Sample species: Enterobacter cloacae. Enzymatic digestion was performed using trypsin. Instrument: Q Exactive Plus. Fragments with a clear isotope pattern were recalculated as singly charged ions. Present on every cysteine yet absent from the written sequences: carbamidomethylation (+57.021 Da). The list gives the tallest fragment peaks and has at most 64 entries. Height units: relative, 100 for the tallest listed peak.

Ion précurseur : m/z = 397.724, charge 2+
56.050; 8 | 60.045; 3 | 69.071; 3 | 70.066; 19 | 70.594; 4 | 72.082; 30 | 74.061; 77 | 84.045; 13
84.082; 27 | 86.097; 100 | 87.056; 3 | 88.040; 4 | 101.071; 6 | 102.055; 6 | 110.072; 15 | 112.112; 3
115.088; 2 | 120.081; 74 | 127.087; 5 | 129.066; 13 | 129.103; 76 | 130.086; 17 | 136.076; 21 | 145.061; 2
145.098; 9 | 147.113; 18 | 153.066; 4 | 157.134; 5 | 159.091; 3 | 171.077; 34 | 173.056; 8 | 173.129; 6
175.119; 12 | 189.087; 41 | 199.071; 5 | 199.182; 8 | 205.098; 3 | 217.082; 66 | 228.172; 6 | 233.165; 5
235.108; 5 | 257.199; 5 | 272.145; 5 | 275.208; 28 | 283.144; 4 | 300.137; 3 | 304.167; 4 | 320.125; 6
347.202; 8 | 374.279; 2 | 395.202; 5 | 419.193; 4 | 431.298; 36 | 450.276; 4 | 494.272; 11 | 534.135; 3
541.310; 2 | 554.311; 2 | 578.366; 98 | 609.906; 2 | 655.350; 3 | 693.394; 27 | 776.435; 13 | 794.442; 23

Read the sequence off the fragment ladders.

Charge 2+ and m/z 397.724 put the neutral mass of the precursor at 793.433 Da.

The y ions, taken from the C-terminus, build up from water plus a proton (19.018):
y1 147.113: +128.095 = K
y2 275.208: +128.095 = K
y3 374.279: +99.071 = V
y4 431.298: +57.019 = G
y5 578.366: +147.068 = F
y6 693.394: +115.028 = D
Remaining mass between the last y ion and MH+: 101.05 = T

The peptide assignment is TDFGVKK, for which the calculated mass is 793.433 Da.

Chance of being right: 99%
Annotated peaks: y1 at 147.113, y2 at 275.208, y3 at 374.279, y4 at 431.298, y5 at 578.366, y6 at 693.394, y6(2+) at 347.202, b2 at 217.082, y1-H2O at 129.103, y1-NH3 at 130.086, y2-H2O at 257.199, b2-H2O at 199.071, a1 at 74.061, a2 at 189.087, precursor at 794.442, internal FG at 205.098, internal VK at 228.172, internal FGV at 304.167, internal DFG at 320.125, internal DFGV at 419.193, immonium V at 72.082, immonium K-NH3 at 84.082, immonium D at 88.040, immonium F at 120.081